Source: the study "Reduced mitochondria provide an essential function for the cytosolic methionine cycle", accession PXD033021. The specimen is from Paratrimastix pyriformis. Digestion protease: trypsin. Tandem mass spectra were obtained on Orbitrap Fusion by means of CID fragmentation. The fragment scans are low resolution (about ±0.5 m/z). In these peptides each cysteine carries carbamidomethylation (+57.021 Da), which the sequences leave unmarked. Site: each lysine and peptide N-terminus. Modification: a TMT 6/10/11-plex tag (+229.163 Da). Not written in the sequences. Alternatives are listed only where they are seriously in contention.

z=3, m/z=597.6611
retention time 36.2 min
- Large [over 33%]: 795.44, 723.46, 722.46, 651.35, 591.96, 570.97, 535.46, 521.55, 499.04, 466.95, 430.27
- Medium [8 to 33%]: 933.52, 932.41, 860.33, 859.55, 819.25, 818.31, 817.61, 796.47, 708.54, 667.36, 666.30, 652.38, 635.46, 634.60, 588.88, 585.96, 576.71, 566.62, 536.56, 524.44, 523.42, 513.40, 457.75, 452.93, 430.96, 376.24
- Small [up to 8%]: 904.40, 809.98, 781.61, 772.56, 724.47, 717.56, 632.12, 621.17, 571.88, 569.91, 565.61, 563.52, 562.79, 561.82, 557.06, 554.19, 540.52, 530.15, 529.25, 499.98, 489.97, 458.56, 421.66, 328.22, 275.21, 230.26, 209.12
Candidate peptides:
#1 EVAHEHHAQFK: 0.99
Bonds covered: 8 of 10; Protein match: rRNA adenine N(6)-methyltransferase (PAPYR_1682, A0ABQ8UT21); Residues: 4-14; Species: Paratrimastix pyriformis; Precursor neutral mass: 1789.961 Da; Residues whose order the peaks leave open: E1-A3
Ions assigned: 376.24 -> y1+, 523.42 -> y2+, 651.35 -> y3+, 722.46 -> y4+, 859.55 -> y5+, 499.04 -> y6++, 563.52 -> y7++, 529.25 -> b3+, 666.30 -> b4+, 795.44 -> b5+, 932.41 -> b6+, 466.95 -> b6++, 535.46 -> b7++, 570.97 -> b8++, 634.60 -> b9++, 457.75 -> b6-H2O++, 561.82 -> b8-H2O++, 430.27 -> a2+ or y5++, 591.96 -> precursor-H2O+++, 524.44 -> y2+ isotope, 652.38 -> y3+ isotope, 796.47 -> b5+ isotope, 933.52 -> b6+ isotope